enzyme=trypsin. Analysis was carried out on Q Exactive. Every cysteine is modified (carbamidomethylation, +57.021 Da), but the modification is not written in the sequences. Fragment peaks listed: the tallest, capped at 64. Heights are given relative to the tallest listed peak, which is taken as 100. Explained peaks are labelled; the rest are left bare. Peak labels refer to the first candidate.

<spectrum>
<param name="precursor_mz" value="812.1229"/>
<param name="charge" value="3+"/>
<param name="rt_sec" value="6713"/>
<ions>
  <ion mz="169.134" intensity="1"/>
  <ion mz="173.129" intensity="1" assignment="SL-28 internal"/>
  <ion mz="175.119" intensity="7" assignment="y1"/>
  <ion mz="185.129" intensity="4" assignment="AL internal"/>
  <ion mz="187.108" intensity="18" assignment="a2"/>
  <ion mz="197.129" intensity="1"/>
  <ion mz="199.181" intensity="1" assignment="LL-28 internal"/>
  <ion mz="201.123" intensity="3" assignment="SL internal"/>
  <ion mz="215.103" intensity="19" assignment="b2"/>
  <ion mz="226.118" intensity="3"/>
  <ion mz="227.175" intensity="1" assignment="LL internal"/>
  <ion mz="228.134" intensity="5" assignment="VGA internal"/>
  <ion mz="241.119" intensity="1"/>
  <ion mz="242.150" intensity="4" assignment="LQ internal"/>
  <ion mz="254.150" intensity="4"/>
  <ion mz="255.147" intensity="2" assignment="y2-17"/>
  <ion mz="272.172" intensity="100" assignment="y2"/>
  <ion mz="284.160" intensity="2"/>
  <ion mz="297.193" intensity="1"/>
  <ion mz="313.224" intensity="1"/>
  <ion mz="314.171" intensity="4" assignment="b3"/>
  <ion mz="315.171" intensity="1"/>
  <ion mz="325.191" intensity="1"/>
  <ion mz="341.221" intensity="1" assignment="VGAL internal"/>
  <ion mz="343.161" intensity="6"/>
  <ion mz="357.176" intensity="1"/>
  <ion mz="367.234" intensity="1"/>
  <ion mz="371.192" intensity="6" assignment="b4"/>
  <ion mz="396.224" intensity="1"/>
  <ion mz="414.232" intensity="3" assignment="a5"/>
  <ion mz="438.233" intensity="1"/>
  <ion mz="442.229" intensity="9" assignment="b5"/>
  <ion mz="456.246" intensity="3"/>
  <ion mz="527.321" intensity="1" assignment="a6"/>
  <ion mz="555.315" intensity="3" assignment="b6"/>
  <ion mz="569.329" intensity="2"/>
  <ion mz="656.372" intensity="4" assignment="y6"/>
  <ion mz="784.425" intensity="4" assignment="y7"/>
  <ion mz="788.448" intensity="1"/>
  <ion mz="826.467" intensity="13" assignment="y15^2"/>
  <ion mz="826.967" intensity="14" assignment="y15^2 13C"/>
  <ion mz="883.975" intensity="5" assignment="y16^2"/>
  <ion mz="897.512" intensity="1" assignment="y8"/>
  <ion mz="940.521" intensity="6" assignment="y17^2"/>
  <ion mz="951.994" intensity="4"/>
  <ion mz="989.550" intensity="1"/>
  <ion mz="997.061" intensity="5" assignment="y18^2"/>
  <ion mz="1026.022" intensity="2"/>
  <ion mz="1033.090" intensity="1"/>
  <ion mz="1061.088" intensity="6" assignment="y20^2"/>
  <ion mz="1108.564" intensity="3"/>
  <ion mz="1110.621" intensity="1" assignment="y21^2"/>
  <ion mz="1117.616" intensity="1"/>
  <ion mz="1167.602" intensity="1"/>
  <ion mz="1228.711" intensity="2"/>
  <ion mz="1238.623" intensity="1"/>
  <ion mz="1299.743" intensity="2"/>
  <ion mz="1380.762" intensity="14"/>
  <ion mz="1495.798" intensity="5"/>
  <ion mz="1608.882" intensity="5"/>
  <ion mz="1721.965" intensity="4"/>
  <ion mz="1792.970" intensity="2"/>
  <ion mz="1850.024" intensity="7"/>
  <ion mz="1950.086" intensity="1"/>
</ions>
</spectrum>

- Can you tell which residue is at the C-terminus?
  R, that is, arginine.

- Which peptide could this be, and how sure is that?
  DVVGALLDPARPFVSLQGVIDPR
Probability correct: 0.99

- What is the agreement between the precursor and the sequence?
  The calculated m/z equals 812.1199; accordingly, the error equals +3.6 ppm.

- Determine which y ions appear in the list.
  y1, y2, y6, y7, y8, y15, y16, y17, y18, y20 and y21.